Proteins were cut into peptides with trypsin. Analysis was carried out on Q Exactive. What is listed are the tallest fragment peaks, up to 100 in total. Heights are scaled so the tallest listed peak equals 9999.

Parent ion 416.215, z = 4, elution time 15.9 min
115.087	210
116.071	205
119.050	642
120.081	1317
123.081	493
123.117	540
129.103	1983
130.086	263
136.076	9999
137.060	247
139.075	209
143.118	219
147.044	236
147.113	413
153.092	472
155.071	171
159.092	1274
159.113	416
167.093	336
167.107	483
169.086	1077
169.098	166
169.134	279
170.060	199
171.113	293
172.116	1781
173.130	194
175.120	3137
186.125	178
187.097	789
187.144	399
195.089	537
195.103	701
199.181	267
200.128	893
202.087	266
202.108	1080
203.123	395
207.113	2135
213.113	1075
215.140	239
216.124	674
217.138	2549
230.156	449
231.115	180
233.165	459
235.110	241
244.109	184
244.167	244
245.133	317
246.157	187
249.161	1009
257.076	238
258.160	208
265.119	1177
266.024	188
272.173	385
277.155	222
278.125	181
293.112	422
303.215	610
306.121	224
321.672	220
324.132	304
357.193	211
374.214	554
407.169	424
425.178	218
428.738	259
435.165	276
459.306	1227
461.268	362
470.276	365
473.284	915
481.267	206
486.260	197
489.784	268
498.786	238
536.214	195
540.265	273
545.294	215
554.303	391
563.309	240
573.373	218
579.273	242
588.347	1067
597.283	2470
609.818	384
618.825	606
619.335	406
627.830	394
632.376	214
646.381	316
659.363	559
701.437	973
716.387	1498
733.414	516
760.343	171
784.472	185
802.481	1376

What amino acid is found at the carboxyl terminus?
It is arginine (R).

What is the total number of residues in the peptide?
It has 14 residues.

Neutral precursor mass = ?
First m/z − 1.00728, then × 4: 1660.831 Da.

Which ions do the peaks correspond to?
175.120 y1, 303.215 y2, 459.306 y4, 230.156 y4^2, 588.347 y5, 701.437 y6, 802.481 y7, 470.276 y8^2, 498.786 y9^2, 563.309 y10^2, 627.830 y11^2, 245.133 b2, 784.472 y7-H2O, 461.268 y8-H2O^2, 489.784 y9-H2O^2, 554.303 y10-H2O^2, 618.825 y11-H2O^2, 217.138 a2, 306.121 EGH-H2O internal, 324.132 EGH internal, 425.178 EGHT internal, 136.076 Y immonium

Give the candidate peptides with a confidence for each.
{"MLYEEGHTLEGVKR": "confident"}